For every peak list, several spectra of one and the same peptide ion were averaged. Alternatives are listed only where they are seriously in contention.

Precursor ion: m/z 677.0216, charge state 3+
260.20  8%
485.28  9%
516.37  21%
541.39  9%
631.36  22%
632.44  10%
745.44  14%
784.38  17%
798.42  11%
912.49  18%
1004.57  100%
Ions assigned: y2 at 260.20, b5 at 485.28, y4 at 516.37, y5 at 631.36, y5 iso1 at 632.44, y8 at 1004.57
Match: IDANAFQHKPYLDQQLK
Confidence: 90%
Modified residues: none
Calculated monoisotopic mass: 2028.0429 Da
Explained intensity: 71%
Bonds covered: 5 of 16
Protein's organism: Escherichia coli

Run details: The sample material stems from Escherichia coli. MS2 fragmentation method: HCD. Low-resolution MS/MS; allow 0.5 m/z on fragment masses.